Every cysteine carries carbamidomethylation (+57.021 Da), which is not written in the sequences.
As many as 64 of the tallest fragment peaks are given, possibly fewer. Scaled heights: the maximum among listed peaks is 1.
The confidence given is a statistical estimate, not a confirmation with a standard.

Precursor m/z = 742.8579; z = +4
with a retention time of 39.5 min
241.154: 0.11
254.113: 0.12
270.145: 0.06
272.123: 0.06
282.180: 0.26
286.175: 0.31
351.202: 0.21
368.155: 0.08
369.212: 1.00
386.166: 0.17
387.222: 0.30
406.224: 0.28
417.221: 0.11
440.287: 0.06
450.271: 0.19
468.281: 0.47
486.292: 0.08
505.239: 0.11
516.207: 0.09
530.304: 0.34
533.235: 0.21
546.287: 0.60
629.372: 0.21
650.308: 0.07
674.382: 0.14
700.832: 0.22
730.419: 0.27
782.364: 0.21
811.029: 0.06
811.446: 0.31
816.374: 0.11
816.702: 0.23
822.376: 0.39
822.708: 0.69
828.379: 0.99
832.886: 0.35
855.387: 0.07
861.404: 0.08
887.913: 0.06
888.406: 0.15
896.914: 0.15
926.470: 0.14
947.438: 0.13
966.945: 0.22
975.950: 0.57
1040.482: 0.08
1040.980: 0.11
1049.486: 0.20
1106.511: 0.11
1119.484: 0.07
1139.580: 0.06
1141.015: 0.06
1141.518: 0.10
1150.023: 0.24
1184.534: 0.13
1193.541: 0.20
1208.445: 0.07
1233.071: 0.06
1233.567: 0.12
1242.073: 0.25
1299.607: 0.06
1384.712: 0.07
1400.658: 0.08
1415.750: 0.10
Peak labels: b4-H2O+ (369.212), y22+++ (828.379), y5+ (546.287), y17++ (975.950), b5-H2O+ (468.281), y14++ (832.886), y7+ (811.446), b3+ (286.175), b4+ (387.222), y7++ (406.224), y22++ (1242.073), y20++ (1150.023), y17-H2O++ (966.945), y12++ (700.832), int. PSSNF (533.235), y13++ (782.364), y21++ (1193.541), y18++ (1049.486), int. PSSN (386.166), y15-NH3++ (888.406), y15++ (896.914), y8+ (926.470), y6+ (674.382), y16++ (947.438), y21-H2O++ (1184.534), int. PSS-H2O (254.113), y19++ (1106.511), y18-NH3++ (1040.980), y20-NH3++ (1141.518), y23+++ (861.404), b5+ (486.292), y12+ (1400.658), y18-H2O++ (1040.482), y11++ (650.308), y11+ (1299.607), int. PSS (272.123), y15-H2O++ (887.913), y20-H2O++ (1141.015), y10+ (1139.580)
Peptide: SVVTVPSSNFGTQTYTCNVDHKPSNTK [secure, 99%]
Modifications: only the fixed ones
Monoisotopic mass: 2967.4032 Da
Error: -0.3 ppm
Intensity explained: 69%
From protein: Immunoglobulin heavy constant gamma 2 (IGHG2, P01859)
Location: 67-93
Precursor neutral mass: 2967.402 Da

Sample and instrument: Taxonomy: Homo sapiens. Serum IgG affinity-purified on desmoglein (Dsg1/Dsg3); bound and unbound fractions, heavy chains analysed, digested and run by LC-MS/MS on a Q Exactive Plus. The sample: material: serum antibodies; extract: desmoglein affinity-purified (bound) fraction; method: LC-MS/MS, Q Exactive Plus. MS/MS fragmentation: HCD.